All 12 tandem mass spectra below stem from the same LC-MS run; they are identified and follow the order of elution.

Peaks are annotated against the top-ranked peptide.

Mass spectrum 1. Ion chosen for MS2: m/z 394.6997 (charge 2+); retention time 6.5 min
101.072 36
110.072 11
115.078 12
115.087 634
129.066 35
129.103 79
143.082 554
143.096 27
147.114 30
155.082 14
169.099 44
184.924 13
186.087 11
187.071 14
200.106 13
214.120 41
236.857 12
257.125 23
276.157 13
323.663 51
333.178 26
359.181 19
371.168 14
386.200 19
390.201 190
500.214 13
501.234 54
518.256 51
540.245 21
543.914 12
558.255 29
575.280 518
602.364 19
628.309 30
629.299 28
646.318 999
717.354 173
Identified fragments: 147.11 y1 +K | 276.16 y2 +E | 333.18 y3 +G | 390.20 y4 +G | 518.26 y5 +Q | 575.28 y6 +G | 646.32 y7 +A | 323.66 y7++ | 717.35 y8 +A | 359.18 y8++ | 143.08 b2 +AA | 214.12 b3 +A | 129.10 y1-H2O | 501.23 y5-NH3 | 558.26 y6-NH3 | 628.31 y7-H2O | 115.09 a2 | 129.07 int AG | 186.09 int GQ | 187.07 int GE | 257.13 int AGQ | 101.07 immonium Q
Proposed peptide: AAAGQGGEK
Estimated confidence: confident, 99%
Protein: Small ribosomal subunit protein uS3 (rpsC, A0A1M6G884)
Residues: 213-221
Order not fixed by the main ion series: none

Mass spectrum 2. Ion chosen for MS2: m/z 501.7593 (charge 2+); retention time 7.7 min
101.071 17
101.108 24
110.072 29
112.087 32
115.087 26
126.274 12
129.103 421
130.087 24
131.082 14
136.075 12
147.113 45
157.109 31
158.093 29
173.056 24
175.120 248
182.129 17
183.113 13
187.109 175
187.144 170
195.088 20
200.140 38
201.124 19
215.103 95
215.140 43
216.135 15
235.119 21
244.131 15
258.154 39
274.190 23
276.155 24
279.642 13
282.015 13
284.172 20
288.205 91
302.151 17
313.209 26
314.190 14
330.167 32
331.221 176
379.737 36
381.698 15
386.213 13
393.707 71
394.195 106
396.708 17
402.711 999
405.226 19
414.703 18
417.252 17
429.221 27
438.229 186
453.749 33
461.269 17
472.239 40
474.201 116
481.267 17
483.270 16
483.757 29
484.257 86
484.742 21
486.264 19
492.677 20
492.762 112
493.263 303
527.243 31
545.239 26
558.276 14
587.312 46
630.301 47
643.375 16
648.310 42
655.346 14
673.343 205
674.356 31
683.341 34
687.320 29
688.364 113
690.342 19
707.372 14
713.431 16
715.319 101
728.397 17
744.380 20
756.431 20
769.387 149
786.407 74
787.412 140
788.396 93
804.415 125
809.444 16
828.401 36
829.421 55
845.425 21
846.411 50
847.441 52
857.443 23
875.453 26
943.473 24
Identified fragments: 175.12 y1 +R | 288.21 y2 +L | 417.25 y3 +E | 683.34 y5 +HE | 846.41 y6 +Y | 715.32 b5 | 828.40 b6 +L | 414.70 b6++ | 157.11 y1-H2O | 158.09 y1-NH3 | 687.32 a5 | 492.76 prec-H2O++ | 110.07 immonium H | 112.09 immonium R-NH3 | 136.08 immonium Y
Proposed peptide: RYHEELR
Estimated confidence: fairly confident, 90%
Protein: Succinate dehydrogenase / fumarate reductase flavoprotein subunit (SAMN02745219_03089, A0A1M6L904)
Residues: 505-511
Order not fixed by the main ion series: H3-E4

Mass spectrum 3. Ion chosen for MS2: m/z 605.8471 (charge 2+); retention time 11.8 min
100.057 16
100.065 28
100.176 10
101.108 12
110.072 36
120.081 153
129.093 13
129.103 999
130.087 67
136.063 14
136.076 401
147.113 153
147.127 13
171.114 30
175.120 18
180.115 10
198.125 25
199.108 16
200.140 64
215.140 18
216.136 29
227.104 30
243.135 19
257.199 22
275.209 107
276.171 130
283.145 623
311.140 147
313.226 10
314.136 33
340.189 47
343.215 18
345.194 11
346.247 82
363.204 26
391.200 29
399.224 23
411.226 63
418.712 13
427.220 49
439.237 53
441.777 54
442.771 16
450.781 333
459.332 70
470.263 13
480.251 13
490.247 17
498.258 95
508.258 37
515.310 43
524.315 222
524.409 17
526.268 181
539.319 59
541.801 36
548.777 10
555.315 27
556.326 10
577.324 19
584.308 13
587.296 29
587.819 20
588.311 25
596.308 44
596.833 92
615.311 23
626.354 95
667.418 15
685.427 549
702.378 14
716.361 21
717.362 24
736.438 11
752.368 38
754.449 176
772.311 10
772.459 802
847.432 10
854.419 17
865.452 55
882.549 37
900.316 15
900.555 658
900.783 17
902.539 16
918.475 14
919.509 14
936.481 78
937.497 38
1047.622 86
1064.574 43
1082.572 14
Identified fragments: 147.11 y1 +K | 275.21 y2 +K | 346.25 y3 +A | 459.33 y4 +I | 685.43 y6 +PE | 343.22 y6++ | 772.46 y7 +S | 900.56 y8 +K | 450.78 y8++ | 1047.62 y9 +F | 524.32 y9++ | 311.14 b2 +YF | 439.24 b3 +K | 526.27 b4 +S | 752.37 b6 +PE | 865.45 b7 +I | 936.48 b8 +A | 1064.57 b9 +K | 129.10 y1-H2O | 130.09 y1-NH3 | 257.20 y2-H2O | 667.42 y6-H2O | 754.45 y7-H2O | 882.55 y8-H2O | 441.78 y8-H2O++ | 515.31 y9-H2O++ | 508.26 b4-H2O | 847.43 b7-H2O | 918.48 b8-H2O | 283.15 a2 | 198.13 int KS-H2O | 199.11 int PE-CO | 200.14 int AK | 215.14 int EI-CO | 216.14 int KS | 227.10 int PE | 243.14 int EI | 276.17 int FK | 313.23 int IAK | 314.14 int SPE | 340.19 int PEI | 345.19 int FKS-H2O | 363.20 int FKS | 411.23 int PEIA | 427.22 int SPEI | 539.32 int PEIAK | 101.11 immonium K | 120.08 immonium F | 136.08 immonium Y
Proposed peptide: YFKSPEIAKK
Estimated confidence: confident, 99%
Order not fixed by the main ion series: P5-E6

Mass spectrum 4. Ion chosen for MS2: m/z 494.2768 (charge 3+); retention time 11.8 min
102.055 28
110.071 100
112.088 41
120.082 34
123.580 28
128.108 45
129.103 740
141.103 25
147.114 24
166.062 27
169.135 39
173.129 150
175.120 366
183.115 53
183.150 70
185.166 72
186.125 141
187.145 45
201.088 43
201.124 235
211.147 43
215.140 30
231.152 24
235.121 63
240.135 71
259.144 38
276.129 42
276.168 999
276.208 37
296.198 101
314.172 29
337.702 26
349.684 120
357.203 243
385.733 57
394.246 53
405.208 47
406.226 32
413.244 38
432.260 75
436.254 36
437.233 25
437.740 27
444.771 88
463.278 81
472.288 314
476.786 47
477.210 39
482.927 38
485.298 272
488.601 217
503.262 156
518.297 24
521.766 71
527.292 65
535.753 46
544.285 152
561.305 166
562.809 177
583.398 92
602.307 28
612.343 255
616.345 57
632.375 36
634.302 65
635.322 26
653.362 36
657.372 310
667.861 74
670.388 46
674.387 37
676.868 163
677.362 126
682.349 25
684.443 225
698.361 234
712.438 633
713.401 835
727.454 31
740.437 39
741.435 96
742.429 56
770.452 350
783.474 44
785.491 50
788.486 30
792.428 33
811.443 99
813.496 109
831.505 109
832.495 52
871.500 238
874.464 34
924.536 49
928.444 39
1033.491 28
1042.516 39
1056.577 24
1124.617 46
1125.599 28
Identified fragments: 175.12 y1 +R | 432.26 y3 +KE | 561.31 y4 +E | 698.36 y5 +H | 349.68 y5++ | 811.44 y6 +L | 406.23 y6++ | 924.54 y7 +L | 527.29 y8++ +E | 1124.62 y9 +A | 562.81 y9++ | 612.34 y10++ +V | 676.87 y11++ +E | 670.39 b6 | 783.47 b7 +L | 544.29 y4-NH3 | 667.86 y11-H2O++ | 240.14 b2-H2O | 653.36 b6-NH3 | 488.60 prec-NH3+++ | 314.17 int AEL | 413.24 int VAEL | 102.06 immonium E | 110.07 immonium H | 112.09 immonium R-NH3
Proposed peptide: KEVAELLHEKER
Estimated confidence: confident, 99%
Protein: Small ribosomal subunit protein uS2 (rpsB, A0A6N7IQY3)
Residues: 132-143
Order not fixed by the main ion series: K10-E11

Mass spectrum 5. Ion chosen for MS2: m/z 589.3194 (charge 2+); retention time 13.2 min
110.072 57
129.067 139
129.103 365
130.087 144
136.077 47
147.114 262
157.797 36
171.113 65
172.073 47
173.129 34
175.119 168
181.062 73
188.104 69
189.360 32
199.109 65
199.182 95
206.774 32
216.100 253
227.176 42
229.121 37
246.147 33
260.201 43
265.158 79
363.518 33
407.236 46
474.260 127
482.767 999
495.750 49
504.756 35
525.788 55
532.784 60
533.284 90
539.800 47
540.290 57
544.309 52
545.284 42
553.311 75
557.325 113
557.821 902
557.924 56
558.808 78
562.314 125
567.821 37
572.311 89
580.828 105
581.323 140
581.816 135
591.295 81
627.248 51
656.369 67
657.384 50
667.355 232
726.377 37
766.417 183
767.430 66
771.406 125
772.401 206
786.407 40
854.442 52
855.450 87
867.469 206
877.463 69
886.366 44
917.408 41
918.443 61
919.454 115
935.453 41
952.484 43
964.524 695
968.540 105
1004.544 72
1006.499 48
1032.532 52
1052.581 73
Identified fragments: 147.11 y1 +K | 260.20 y2 +I | 407.24 y3 +M(+15.99) | 532.78 y9++ | 227.18 b2 +IL | 656.37 b6 | 771.41 b7 +D | 918.44 b8 +M(+15.99) | 129.10 y1-H2O | 130.09 y1-NH3 | 854.44 b8-CH4SO | 199.18 a2 | 557.33 prec-CH4SO++
Proposed peptide: ILGRTDDM(+15.99)IK
Estimated confidence: fairly confident, 90%
Protein: Phenylacetate-coenzyme A ligase (SAMN02745219_00225, A0A1M6APC6)
Residues: 324-333
Order not fixed by the main ion series: G3-D6

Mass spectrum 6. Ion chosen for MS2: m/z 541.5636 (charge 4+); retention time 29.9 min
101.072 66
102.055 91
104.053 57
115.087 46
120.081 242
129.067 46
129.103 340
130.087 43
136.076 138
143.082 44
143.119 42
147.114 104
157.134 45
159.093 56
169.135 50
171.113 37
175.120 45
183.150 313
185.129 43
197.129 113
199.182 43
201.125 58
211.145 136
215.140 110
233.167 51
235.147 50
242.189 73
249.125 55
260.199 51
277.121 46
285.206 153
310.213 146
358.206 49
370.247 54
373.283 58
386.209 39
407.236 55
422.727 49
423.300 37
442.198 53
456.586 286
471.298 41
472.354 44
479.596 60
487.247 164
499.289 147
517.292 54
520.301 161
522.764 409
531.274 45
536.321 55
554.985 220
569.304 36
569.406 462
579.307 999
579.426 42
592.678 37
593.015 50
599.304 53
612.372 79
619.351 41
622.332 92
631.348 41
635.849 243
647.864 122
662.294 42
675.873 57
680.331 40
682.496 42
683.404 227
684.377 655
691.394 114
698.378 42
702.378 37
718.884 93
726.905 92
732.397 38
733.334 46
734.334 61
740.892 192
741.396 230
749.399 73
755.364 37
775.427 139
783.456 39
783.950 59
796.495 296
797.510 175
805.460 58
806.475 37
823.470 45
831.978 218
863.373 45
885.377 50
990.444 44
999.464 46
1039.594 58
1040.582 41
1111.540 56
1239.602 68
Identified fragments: 175.12 y1 +R | 130.09 y3+++ +RG | 358.21 y7++ | 422.73 y8++ +E | 487.25 y9++ +E | 522.76 y10++ +A | 579.31 y11++ +L | 635.85 y12++ +I | 684.38 y13++ +P | 456.59 y13+++ | 185.13 b2 +AL | 683.40 b7 | 796.50 b8 +I | 599.30 y6-NH3 | 698.38 y7-NH3 | 732.40 y14-NH3++ | 157.13 a2 | 102.06 immonium E
Proposed peptide: ALLKEAGIPILAEEVGGNRGR
Estimated confidence: confident, 99%
Protein: Probable chemoreceptor glutamine deamidase CheD (cheD, A0A1M6FV54)
Residues: 126-146
Order not fixed by the main ion series: A1-L2, L3-G7, V15-N18, R19-G20

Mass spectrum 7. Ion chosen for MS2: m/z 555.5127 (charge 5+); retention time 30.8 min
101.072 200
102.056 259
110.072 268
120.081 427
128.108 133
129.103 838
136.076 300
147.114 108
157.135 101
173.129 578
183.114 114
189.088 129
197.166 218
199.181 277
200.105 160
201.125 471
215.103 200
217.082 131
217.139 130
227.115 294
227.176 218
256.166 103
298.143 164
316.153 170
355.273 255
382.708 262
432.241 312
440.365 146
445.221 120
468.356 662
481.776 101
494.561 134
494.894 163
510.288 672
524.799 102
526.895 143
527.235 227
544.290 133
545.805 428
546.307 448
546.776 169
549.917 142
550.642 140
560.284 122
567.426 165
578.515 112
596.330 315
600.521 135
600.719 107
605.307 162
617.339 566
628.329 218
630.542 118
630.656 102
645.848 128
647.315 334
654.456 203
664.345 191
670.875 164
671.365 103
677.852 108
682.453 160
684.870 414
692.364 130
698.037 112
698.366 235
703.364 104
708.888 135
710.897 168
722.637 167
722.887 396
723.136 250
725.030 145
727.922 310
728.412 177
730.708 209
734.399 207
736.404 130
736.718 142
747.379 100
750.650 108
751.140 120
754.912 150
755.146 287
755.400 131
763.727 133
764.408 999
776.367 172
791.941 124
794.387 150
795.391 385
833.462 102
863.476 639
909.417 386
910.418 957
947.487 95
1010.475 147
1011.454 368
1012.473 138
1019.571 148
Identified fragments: 147.11 y1 +K | 546.31 y4 +NRE | 617.34 y5 +A | 764.41 y6 +F | 382.71 y6++ | 863.48 y7 +V | 432.24 y7++ | 481.78 y8++ +V | 1019.57 y9 +G | 510.29 y9++ | 545.81 y10++ +A | 596.33 y11++ +T | 664.35 y18+++ | 698.04 y19+++ +T | 355.27 b3 +KII | 468.36 b4 +I | 567.43 b5 +V | 682.45 b6 +D | 727.92 b13++ | 791.94 b14++ +Q | 833.46 b23+++ | 129.10 y1-H2O | 747.38 y6-NH3 | 440.37 a4 | 654.46 a6 | 256.17 int GVV | 298.14 int VDT-H2O | 316.15 int VDT | 101.07 immonium Q | 102.06 immonium E | 120.08 immonium F | 698.37 y19+++ isotope
Proposed peptide: KIIIVDTTLRDGEQTAGVVFANREK
Estimated confidence: confident, 99%
Protein: Homocitrate synthase (nifV, A0A6N7IQ17)
Residues: 12-36
Order not fixed by the main ion series: K1-I3, T8-E13, N22-R23

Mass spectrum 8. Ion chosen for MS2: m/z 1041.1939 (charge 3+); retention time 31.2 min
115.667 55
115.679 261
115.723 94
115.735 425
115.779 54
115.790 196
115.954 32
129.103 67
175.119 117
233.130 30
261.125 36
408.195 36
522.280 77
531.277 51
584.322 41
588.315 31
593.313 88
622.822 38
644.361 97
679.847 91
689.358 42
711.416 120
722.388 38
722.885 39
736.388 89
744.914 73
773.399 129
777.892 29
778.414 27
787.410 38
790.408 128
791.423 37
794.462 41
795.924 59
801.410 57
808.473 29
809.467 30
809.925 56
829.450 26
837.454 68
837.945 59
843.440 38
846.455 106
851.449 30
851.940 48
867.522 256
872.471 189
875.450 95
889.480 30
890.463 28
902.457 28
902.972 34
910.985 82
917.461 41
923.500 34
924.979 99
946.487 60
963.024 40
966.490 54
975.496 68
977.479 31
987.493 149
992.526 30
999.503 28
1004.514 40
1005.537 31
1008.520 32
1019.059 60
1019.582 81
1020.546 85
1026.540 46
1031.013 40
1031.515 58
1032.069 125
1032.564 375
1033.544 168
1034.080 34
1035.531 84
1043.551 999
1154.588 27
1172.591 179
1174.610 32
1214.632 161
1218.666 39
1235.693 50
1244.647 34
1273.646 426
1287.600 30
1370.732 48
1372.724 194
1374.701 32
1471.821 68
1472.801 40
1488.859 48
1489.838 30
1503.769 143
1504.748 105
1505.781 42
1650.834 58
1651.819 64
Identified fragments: 175.12 y1 +R | 588.32 y5 | 689.36 y6 +T | 790.41 y7 +T | 889.48 y8 +V | 946.49 y9 +G | 1043.55 y10 +P | 522.28 y10++ | 1172.59 y11 +E | 1273.65 y12 +T | 1372.72 y13 +V | 1503.77 y14 +M | 1650.83 y15 +F | 1244.65 b10 | 622.82 b10++ | 679.85 b11++ +N | 736.39 b12++ +L | 809.93 b13++ +F | 875.45 b14++ +M | 924.98 b15++ +V | 975.50 b16++ +T | 773.40 y7-NH3 | 1026.54 y10-NH3 | 1154.59 y11-H2O | 801.41 b13-NH3++ | 966.49 b16-H2O++ | 1031.01 b17-H2O++ | 1031.52 b17-NH3++ | 1035.53 prec-NH3+++
Proposed peptide: M(+15.99)NKILEVDRENLFMVTEPGVTTGEVQR
Estimated confidence: confident, 99%
Protein: FAD-binding protein (GFC01_11545, A0A6N7IS55)
Residues: 100-126
Order not fixed by the main ion series: M1-E10, G23-Q26

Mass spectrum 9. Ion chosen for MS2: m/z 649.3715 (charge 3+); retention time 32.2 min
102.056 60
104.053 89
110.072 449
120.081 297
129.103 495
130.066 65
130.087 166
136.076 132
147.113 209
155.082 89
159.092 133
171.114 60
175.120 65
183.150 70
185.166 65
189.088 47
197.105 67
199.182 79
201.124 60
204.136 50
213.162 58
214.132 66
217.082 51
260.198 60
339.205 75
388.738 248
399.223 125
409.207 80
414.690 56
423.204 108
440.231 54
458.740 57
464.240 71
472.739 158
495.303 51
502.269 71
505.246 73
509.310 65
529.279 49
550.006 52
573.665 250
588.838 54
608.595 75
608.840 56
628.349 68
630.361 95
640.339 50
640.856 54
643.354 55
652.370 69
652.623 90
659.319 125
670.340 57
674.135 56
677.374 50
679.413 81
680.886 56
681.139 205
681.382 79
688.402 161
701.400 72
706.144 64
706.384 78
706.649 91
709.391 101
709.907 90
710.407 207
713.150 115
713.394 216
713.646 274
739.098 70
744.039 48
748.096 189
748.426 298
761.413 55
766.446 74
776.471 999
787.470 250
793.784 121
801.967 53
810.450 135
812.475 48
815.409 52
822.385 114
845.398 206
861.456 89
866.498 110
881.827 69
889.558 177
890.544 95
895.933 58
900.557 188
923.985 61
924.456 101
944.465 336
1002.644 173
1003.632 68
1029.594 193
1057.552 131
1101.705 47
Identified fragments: 147.11 y1 +K | 509.31 y4 +AYK | 679.41 y6 +GL | 776.47 y7 +P | 388.74 y7++ | 889.56 y8 +L | 1002.64 y9 +I | 1101.71 y10 +V | 505.25 b4 | 659.32 b6 +PG | 845.40 b7 +W | 423.20 b7++ | 944.47 b8 +V | 472.74 b8++ | 1057.55 b9 +I | 529.28 b9++ | 129.10 y1-H2O | 130.09 y1-NH3 | 414.69 b7-NH3++ | 710.41 b13-H2O++ | 339.21 int PGLA | 440.23 int PGWV | 502.27 int PGLAY | 630.36 int PGLAYK | 120.08 immonium F | 136.08 immonium Y | 159.09 immonium W
Proposed peptide: FDKNPGWVILPGLAYKK
Estimated confidence: confident, 99%
Protein: Indolepyruvate oxidoreductase subunit IorA (SAMN02745219_00227, A0A1M6APK7)
Residues: 190-206
Order not fixed by the main ion series: F1-N4, P5-G6, G12-L13, A14-K16
Likely co-fragmented peptide: LGVEIVTNAVVGK/2 at m/z 649.89, with 171.11 b2 | 204.14 y2 | 399.22 b4 | 688.40 y7 | 787.47 y8 | 900.56 y9 | 1029.59 y10

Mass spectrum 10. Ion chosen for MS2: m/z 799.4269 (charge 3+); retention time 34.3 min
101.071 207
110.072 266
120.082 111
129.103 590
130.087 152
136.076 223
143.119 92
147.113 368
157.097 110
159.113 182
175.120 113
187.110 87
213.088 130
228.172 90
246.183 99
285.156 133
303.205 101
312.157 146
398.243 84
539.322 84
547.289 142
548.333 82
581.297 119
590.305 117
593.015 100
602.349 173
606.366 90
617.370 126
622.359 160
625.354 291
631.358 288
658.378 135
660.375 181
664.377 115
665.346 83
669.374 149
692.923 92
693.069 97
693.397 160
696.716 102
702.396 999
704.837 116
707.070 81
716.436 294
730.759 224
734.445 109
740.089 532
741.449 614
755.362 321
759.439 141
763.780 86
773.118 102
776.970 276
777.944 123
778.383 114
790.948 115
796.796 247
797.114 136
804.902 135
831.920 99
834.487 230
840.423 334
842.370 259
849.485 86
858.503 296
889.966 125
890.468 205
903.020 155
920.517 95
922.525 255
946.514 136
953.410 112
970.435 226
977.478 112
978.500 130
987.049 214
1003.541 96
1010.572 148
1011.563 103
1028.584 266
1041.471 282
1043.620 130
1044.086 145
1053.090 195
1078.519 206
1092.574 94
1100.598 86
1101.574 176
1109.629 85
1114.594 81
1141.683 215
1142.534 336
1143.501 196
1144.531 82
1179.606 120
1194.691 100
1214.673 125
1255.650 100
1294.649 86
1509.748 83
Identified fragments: 147.11 y1 +K | 246.18 y2 +V | 303.21 y3 +G | 581.30 y5 +YD | 842.37 y7 +NM(+15.99) | 970.44 y8 +Q | 1041.47 y9 +A | 1142.53 y10 +T | 228.17 b2 +VK | 716.44 b6 | 1028.58 b10 | 1141.68 b11 +L | 777.94 b15++ | 129.10 y1-H2O | 130.09 y1-NH3 | 778.38 y7-CH4SO | 953.41 y8-NH3 | 977.48 y9-CH4SO | 1078.52 y10-CH4SO | 1509.75 y14-NH3 | 755.36 y14-NH3++ | 831.92 y16-H2O++ | 398.24 b7-H2O++ | 1010.57 b10-H2O | 1011.56 b10-NH3 | 539.32 int PGGTLL | 101.07 immonium Q | 120.08 immonium F | 136.08 immonium Y
Proposed peptide: VKVELFPGGTLLTAQNM(+15.99)YDGVK
Estimated confidence: confident, 99%
Protein: TRAP-type C4-dicarboxylate transport system, substrate-binding protein (SAMN02745219_00230, A0A1M6APT6)
Residues: 76-97
Order not fixed by the main ion series: V1-K2, V3-F6, P7-T10, N16-M17, Y18-D19

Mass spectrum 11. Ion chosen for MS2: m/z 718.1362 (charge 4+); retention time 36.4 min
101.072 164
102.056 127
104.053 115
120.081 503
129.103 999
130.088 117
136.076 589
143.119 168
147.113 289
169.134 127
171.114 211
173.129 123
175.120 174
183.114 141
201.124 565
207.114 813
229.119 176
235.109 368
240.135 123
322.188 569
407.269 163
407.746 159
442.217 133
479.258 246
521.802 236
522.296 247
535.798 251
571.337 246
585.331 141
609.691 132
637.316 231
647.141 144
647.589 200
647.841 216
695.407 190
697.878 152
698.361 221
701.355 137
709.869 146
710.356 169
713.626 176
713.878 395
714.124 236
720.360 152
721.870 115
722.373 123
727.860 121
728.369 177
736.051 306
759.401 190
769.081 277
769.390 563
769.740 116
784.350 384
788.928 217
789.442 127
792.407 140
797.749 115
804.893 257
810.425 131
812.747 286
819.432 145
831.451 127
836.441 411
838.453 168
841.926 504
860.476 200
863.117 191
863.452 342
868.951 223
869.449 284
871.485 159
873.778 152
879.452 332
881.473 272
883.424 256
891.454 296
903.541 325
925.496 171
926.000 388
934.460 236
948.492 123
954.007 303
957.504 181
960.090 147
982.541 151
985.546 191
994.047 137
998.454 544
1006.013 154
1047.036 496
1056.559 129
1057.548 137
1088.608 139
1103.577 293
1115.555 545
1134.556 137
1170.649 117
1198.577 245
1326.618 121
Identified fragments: 147.11 y1 +K | 407.27 y3 +FL | 522.30 y4 +D | 637.32 y5 +D | 784.35 y6 +M(+15.99) | 883.42 y7 +V | 442.22 y7++ | 998.45 y8 +D | 1198.58 y10 +SI | 1326.62 y11 +Q | 727.86 y12++ +K | 841.93 y14++ +VE | 891.45 y15++ +V | 229.12 b2 +EV | 860.48 b7 | 1088.61 b9 +DL | 994.05 b17++ | 129.10 y1-H2O | 130.09 y1-NH3 | 720.36 y6-CH4SO | 819.43 y7-CH4SO | 934.46 y8-CH4SO | 695.41 b6-H2O | 957.50 b8-H2O | 479.26 b8-H2O++ | 535.80 b9-H2O++ | 1170.65 b10-NH3 | 585.33 b10-H2O++ | 871.49 b15-NH3++ | 985.55 b17-NH3++ | 102.06 a1 | 201.12 a2 | 713.63 prec-H2O++++ | 713.88 prec-NH3++++ | 101.07 immonium Q | 104.05 immonium M | 120.08 immonium F | 714.12 prec-NH3++++ isotope
Proposed peptide: EVKDKIFDLVVEKQSIDVM(+15.99)DDFLK
Estimated confidence: fairly confident, 90%
Protein: Uncharacterized protein (SAMN02745219_03056, A0A1M6L4V5)
Residues: 71-94
Order not fixed by the main ion series: E1-V2, K3-F7, D8-L9, V11-E12, S15-I16, F22-L23

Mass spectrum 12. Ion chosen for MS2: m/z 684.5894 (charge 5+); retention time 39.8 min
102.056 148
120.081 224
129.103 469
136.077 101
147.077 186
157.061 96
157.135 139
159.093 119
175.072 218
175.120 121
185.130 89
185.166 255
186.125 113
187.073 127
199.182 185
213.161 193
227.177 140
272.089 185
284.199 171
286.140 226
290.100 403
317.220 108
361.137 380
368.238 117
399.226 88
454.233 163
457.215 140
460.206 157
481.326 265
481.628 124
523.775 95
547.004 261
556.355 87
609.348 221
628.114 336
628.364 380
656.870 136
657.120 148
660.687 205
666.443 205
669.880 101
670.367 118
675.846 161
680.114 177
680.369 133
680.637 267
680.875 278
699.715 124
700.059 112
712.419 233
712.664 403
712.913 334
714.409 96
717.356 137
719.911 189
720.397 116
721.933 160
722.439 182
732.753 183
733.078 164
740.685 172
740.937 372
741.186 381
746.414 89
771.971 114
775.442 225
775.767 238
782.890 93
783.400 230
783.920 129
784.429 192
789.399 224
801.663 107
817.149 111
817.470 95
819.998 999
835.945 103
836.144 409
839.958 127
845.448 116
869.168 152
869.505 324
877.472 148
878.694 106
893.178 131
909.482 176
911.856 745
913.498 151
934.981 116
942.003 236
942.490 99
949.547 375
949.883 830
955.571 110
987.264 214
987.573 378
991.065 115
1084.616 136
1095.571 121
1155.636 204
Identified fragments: 175.12 y1 +R | 721.93 y13++ | 481.63 y13+++ | 820.00 y15++ +PV | 547.00 y15+++ | 836.14 y23+++ | 869.17 y24+++ +V | 911.86 y26+++ +GA | 949.55 y27+++ +L | 175.07 b2 +SS | 290.10 b3 +D | 361.14 b4 +A | 460.21 b5 +V | 913.50 b10 | 157.06 b2-H2O | 272.09 b3-H2O | 147.08 a2 | 284.20 int AVL | 286.14 int DAV | 399.23 int DAVL | 102.06 immonium E | 159.09 immonium W | 722.44 y13++ isotope | 869.51 y24+++ isotope | 949.88 y27+++ isotope
Proposed peptide: SSDAVLLGAVGGPKWDNLPVHLRPEAGALLPLR
Estimated confidence: fairly confident, 90%
Protein: 3-isopropylmalate dehydrogenase (leuB, A0A1M6E4N2)
Residues: 65-97
Order not fixed by the main ion series: G8-A9, G11-L18, P19-V20, H21-L32

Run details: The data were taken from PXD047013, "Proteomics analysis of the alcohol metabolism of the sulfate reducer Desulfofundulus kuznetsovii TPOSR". The sample was sourced from Desulfofundulus sp. TPOSR. Sample details: strain: TPOSR (DSM 110707); genome: GCF_011393055.1; material: cells; treatment: lactate (20 mM) as electron donor; time: mid-exponential phase. The digest was prepared with trypsin. The peptide ions were fragmented by HCD; the mass spectrometer was Orbitrap Exploris 480.